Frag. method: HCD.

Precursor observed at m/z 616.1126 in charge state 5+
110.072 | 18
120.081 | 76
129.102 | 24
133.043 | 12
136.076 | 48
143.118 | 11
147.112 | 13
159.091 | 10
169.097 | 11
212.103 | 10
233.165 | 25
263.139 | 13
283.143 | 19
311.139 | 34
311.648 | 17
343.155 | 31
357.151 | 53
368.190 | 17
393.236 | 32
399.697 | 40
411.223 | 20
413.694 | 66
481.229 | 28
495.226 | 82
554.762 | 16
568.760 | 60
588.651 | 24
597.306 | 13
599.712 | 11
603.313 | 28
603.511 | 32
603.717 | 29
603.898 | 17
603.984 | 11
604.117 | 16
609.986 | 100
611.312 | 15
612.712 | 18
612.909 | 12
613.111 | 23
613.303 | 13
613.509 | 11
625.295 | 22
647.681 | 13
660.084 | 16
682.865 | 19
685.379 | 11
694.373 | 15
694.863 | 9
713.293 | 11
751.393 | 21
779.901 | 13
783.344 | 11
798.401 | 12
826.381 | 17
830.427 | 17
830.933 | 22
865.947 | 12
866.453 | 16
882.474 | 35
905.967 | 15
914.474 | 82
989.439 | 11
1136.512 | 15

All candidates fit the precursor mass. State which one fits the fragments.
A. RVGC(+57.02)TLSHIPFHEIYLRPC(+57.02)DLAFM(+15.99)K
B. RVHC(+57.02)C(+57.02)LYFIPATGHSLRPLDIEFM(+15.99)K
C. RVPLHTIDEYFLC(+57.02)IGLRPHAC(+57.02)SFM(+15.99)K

B fits best. b and y ion matches: 2 for A, 19 for B and 1 for C.

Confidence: 99%
Identified fragments: 609.986 y16+++; 495.226 b7++; 914.474 y16++; 120.081 b2-NH3++; 413.694 b6++; 568.760 b8++; 357.151 b5++; 136.076 Y immonium; 882.474 y16-CH4SO++; 311.139 internal-YF; 603.511 parent-CH4SO^5 isotope; 393.236 b3; 603.717 parent-CH4SO^5 2nd isotope; 603.313 parent-CH4SO^5; 129.102 y1-H2O; 613.111 parent-NH3^5 2nd isotope; 625.295 b9++; 830.933 y14++ isotope; 751.393 y12++; 682.865 y11++; 283.143 internal-YF-CO; 612.712 parent-NH3^5; 110.072 H immonium; 830.427 y14++; 826.381 b6; 866.453 y15++ isotope; 905.967 y16-NH3++; 1136.512 b8; 647.681 y17+++; 147.112 y1; 779.901 y13++; 133.043 C(cam) immonium; 612.909 parent-NH3^5 isotope; 865.947 y15++; 989.439 b7; 713.293 b5; 169.097 internal-PA